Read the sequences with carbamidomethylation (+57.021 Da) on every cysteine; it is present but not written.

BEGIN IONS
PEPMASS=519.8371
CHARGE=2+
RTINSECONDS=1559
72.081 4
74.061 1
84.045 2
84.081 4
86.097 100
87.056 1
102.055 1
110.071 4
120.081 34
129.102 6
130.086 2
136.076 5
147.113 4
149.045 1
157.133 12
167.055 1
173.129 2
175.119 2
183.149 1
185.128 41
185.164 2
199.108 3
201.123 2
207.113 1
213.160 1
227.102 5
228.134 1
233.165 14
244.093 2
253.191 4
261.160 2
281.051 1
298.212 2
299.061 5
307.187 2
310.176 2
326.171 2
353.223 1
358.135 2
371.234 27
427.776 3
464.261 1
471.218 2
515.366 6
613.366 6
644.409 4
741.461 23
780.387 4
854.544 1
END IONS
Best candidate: IAIPEVLRK, secure, 99%
PTMs: none
Calculated monoisotopic mass: 1037.6597 Da
Bonds covered: 5 of 8
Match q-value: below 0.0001
Species: Aliivibrio salmonicida
Measured neutral mass: 1037.660 Da
Annotated peaks:
| m/z | ion |
|---|---|
| 72.081 | immonium V |
| 84.045 | immonium E-H2O |
| 84.081 | immonium K-NH3 |
| 86.097 | immonium L/I |
| 102.055 | immonium E |
| 129.102 | y1-H2O |
| 130.086 | y1-NH3 |
| 147.113 | y1 |
| 157.133 | a2 |
| 185.128 | b2 |
| 185.164 | internal-VL-CO |
| 199.108 | internal-PE-CO |
| 213.160 | internal-VL |
| 227.102 | internal-PE |
| 298.212 | b3 |
| 326.171 | internal-PEV |
| 371.234 | y6(2+) |
| 427.776 | y7(2+) |
| 515.366 | y4 |
| 644.409 | y5 |
| 741.461 | y6 |
| 854.544 | y7 |

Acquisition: The sample comes from Aliivibrio salmonicida LFI1238. Sample details: strain: LFI1238; medium: minimal medium with 1% beta-chitin as sole carbon source; time: mid-exponential phase. The proteins were cleaved with trypsin. MS instrument: Q Exactive | fragmentation: HCD.